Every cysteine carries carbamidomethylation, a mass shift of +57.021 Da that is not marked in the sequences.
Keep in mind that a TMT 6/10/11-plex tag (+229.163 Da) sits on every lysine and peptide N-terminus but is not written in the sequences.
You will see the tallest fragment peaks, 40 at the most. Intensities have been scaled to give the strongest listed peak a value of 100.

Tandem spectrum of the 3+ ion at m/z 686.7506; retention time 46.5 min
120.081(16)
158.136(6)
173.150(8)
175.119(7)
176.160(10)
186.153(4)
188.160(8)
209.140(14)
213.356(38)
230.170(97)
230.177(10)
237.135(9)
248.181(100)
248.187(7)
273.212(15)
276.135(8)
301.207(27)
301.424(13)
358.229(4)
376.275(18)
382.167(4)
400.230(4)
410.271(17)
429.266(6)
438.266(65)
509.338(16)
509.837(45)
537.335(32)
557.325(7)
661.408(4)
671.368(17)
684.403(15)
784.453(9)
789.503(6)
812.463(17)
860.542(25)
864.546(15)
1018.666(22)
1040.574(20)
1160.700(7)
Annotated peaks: 120.08 is F immonium; 209.14 is HV-CO internal; 230.17 is tag ion; 237.14 is HV internal; 273.21 is a1; 276.14 is FQ internal; 301.21 is b1; 376.28 is y1; 410.27 is a2; 438.27 is b2; 509.34 is a3; 509.84 is y5++; 537.34 is b3; 684.40 is b4; 812.46 is b5; 1018.67 is y5; 1040.57 is b7
Candidates, best first:
  AHVFQIDPSTKK: high
PTMs: only the fixed ones
Error: +2.8 ppm
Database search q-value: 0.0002
From protein: Homer protein homolog 2 (Homer2, Q9QWW1)
Species: Mus musculus
Order not fixed by the main ion series: I6-D7, P8-K11

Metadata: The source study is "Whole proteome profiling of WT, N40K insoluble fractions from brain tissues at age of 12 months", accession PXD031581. The biological source of the sample is Mus musculus. Sample conditions: run type: fraction series; material: hippocampus; time: 12 months of age; extract: RIPA-insoluble fraction (8 M urea, 2% SDS); tmt mix: wild type and N40K transgenic; fraction: 30. Enzymatic digestion was performed using trypsin. Instrument used: Q Exactive HF. Fragmentation used: HCD.